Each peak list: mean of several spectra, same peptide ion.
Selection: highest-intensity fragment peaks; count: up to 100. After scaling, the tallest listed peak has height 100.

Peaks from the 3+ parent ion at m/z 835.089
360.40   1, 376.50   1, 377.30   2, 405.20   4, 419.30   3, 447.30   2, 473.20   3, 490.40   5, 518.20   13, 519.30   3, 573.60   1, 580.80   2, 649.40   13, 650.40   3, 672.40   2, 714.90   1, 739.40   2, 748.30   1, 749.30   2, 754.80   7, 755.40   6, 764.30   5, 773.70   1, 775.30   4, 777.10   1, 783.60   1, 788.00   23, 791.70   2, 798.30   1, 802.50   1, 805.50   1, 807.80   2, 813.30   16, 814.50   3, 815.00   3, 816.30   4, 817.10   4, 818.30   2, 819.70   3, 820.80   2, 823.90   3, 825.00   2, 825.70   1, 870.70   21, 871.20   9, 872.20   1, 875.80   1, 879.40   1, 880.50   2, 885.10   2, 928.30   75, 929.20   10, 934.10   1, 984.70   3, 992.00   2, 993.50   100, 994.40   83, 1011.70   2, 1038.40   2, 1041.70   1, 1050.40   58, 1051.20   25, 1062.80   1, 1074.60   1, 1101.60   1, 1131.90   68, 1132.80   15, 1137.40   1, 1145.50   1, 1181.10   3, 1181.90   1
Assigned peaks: 813.30 (y15++) | 870.70 (y16++) | 928.30 (y17++) | 993.50 (y18++) | 1050.40 (y19++) | 1131.90 (y20++) | 754.80 (y20+++) | 1181.10 (y21++) | 788.00 (y21+++) | 405.20 (b4) | 518.20 (b5) | 649.40 (b6) | 377.30 (a4) | 519.30 (b5 iso1)
Rank 1: AAVYLMDDPLAALDAHVSQEVFK 90%
Mods: none
Explained intensity: 62%
Backbone bonds with an ion: 7 of 22

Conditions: This one is from Rattus norvegicus. Note that fragmentation was by CID. The fragment scans are low resolution (about ±0.5 m/z).